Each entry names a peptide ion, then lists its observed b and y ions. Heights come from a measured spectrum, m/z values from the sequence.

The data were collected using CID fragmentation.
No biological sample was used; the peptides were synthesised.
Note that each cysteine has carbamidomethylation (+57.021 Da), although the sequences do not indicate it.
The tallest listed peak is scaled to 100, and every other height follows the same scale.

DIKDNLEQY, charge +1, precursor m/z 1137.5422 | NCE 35
357.213 4% "b3"
439.182 1% "y3"
472.240 21% "b4"
552.266 2% "y4"
586.283 9% "b5"
666.309 5% "y5"
699.367 34% "b6"
781.336 3% "y6"
828.410 42% "b7"
909.431 62% "y7"
956.468 73% "b8"
1022.515 100% "y8"

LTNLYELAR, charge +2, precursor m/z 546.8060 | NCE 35
175.119 4% "y1"
215.139 16% "b2"
246.156 12% "y2"
329.182 18% "b3"
359.240 12% "y3"
439.740 15% "y7^2"
442.266 44% "b4"
488.283 32% "y4"
490.264 5% "y8^2"
605.329 14% "b5"
651.346 100% "y5"
734.372 5% "b6"
764.430 20% "y6"
847.456 9% "b7"
878.473 76% "y7"
918.493 6% "b8"
979.521 5% "y8"

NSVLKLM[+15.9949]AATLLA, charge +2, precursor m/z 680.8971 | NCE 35
202.082 1% "b2"
203.139 1% "y2"
301.151 5% "b3"
316.223 1% "y3"
328.211 1% "b6^2"
414.235 3% "b4"
417.271 2% "y4"
437.247 1% "b8^2"
474.283 1% "y9^2"
488.308 1% "y5"
523.289 7% "b10^2"
542.330 4% "b5"
559.345 7% "y6"
579.831 42% "b11^2"
580.360 42% "y11^2"
636.373 100% "b12^2"
655.414 2% "b6"
706.380 1% "y7"
802.449 4% "b7"
819.464 2% "y8"
873.486 3% "b8"
944.523 6% "b9"
947.559 3% "y9"
1045.571 5% "b10"
1060.643 4% "y10"
1158.655 7% "b11"
1159.712 4% "y11"
1246.744 1% "y12"
1271.739 1% "b12"

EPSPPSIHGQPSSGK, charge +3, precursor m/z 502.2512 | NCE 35
147.113 1% "y1"
204.134 1% "y2"
227.103 1% "b2"
238.129 4% "y5^2"
291.166 1% "y3"
302.158 4% "y6^2"
314.135 1% "b3"
330.669 1% "y7^2"
378.198 1% "y4"
399.199 27% "y8^2"
411.187 1% "b4"
423.211 1% "b8^2"
451.722 2% "b9^2"
455.741 14% "y9^2"
475.251 24% "y5"
508.240 2% "b5"
547.783 97% "y11^2"
595.272 1% "b6"
596.309 100% "y12^2"
603.310 1% "y6"
607.794 1% "b12^2"
639.826 67% "y13^2"
651.310 11% "b13^2"
660.331 4% "y7"
679.820 1% "b14^2"
688.352 1% "y14^2"
708.356 1% "b7"
797.390 1% "y8"
845.415 1% "b8"
902.437 1% "b9"
910.474 1% "y9"
1094.559 1% "y11"

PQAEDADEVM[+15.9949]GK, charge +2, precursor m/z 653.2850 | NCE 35
204.134 3% "y2"
226.119 30% "b2"
297.156 12% "b3"
351.170 10% "y3"
426.198 14% "b4"
440.689 1% "y8^2"
450.238 11% "y4"
505.211 1% "y9^2"
540.729 1% "y10^2"
541.225 26% "b5"
579.281 23% "y5"
604.759 7% "y11^2"
612.262 6% "b6"
694.308 14% "y6"
727.289 19% "b7"
765.345 35% "y7"
856.332 6% "b8"
880.372 31% "y8"
955.400 7% "b9"
1009.414 24% "y9"
1080.451 100% "y10"
1102.436 5% "b10"
1159.457 1% "b11"
1208.510 3% "y11"

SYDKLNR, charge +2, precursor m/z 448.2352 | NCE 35
175.119 7% "y1"
251.103 18% "b2"
265.674 12% "y4^2"
289.162 17% "y2"
304.158 1% "b5^2"
323.188 38% "y5^2"
361.179 1% "b6^2"
366.130 16% "b3"
402.246 55% "y3"
404.719 24% "y6^2"
494.225 3% "b4"
530.341 44% "y4"
607.309 9% "b5"
645.368 100% "y5"
721.352 4% "b6"
808.431 1% "y6"

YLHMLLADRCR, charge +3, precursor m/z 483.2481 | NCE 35
168.078 1% "y2^2"
175.119 1% "y1"
246.129 5% "y3^2"
273.131 1% "b4^2"
277.155 4% "b2"
303.642 1% "y4^2"
329.673 1% "b5^2"
335.150 1% "y2"
339.161 1% "y5^2"
395.703 3% "y6^2"
414.214 8% "b3"
421.733 1% "b7^2"
452.245 7% "y7^2"
491.251 2% "y3"
517.765 27% "y8^2"
545.254 1% "b4"
557.297 1% "b9^2"
586.295 100% "y9^2"
606.278 1% "y4"
637.313 1% "b10^2"
642.837 12% "y10^2"
658.338 1% "b5"
677.315 1% "y5"
771.422 1% "b6"
790.399 1% "y6"
842.459 1% "b7"
903.483 1% "y7"
957.486 1% "b8"

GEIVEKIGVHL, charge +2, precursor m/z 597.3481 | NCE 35
187.071 6% "b2"
269.161 25% "y2"
300.155 30% "b3"
333.719 1% "y6^2"
368.229 5% "y3"
385.226 1% "b7^2"
398.240 5% "y7^2"
399.224 12% "b4"
413.737 1% "b8^2"
425.251 29% "y4"
447.774 34% "y8^2"
463.271 1% "b9^2"
504.316 100% "y9^2"
528.266 13% "b5"
531.801 98% "b10^2"
538.335 30% "y5"
568.837 4% "y10^2"
656.361 4% "b6"
666.430 43% "y6"
769.445 23% "b7"
795.472 76% "y7"
826.467 6% "b8"
894.541 55% "y8"
925.535 34% "b9"
1007.625 7% "y9"
1062.594 1% "b10"
1136.667 1% "y10"

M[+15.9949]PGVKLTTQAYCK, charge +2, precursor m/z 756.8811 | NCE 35
245.095 4% "b2"
302.117 3% "b3"
307.143 26% "y2"
321.686 1% "b6^2"
372.210 1% "b7^2"
401.185 18% "b4"
436.203 2% "y7^2"
470.207 21% "y3"
486.763 3% "b9^2"
492.745 1% "y8^2"
522.281 5% "b10^2"
529.280 6% "b5"
541.244 19% "y4"
556.792 9% "y9^2"
603.813 6% "b11^2"
606.326 10% "y10^2"
634.837 100% "y11^2"
642.364 10% "b6"
669.302 11% "y5"
683.363 29% "y12^2"
743.412 7% "b7"
770.350 20% "y6"
844.460 4% "b8"
871.398 68% "y7"
972.518 8% "b9"
984.482 87% "y8"
1043.555 18% "b10"
1112.577 62% "y9"
1206.619 27% "b11"
1211.645 14% "y10"
1268.667 19% "y11"
1365.719 11% "y12"
1366.649 18% "b12"

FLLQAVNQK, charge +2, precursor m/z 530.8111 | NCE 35
261.160 50% "b2"
275.171 3% "y2"
280.164 1% "y5^2"
344.193 1% "y6^2"
374.244 17% "b3"
389.214 62% "y3"
400.735 42% "y7^2"
457.277 4% "y8^2"
488.283 31% "y4"
502.302 15% "b4"
559.320 50% "y5"
573.340 14% "b5"
672.408 36% "b6"
687.378 62% "y6"
786.451 4% "b7"
800.462 100% "y7"
913.547 4% "y8"
914.509 5% "b8"

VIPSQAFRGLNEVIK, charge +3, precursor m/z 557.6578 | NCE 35
213.160 100% "b2"
260.197 1% "y2"
301.679 1% "y5^2"
310.213 1% "b3"
358.221 1% "y6^2"
359.265 2% "y3"
386.732 1% "y7^2"
397.245 2% "b4"
450.259 4% "b8^2"
464.782 4% "y8^2"
478.769 4% "b9^2"
535.311 5% "b10^2"
538.317 17% "y9^2"
592.333 2% "b11^2"
596.340 4% "b6"
602.351 3% "y5"
637.864 4% "y11^2"
656.854 3% "b12^2"
681.380 8% "y12^2"
706.388 3% "b13^2"
715.435 5% "y6"
743.409 3% "b7"
762.930 4% "b14^2"
772.456 4% "y7"
786.449 4% "y14^2"
899.510 1% "b8"
928.557 1% "y8"
956.531 1% "b9"
1146.663 1% "y10"
1183.658 1% "b11"
1312.701 1% "b12"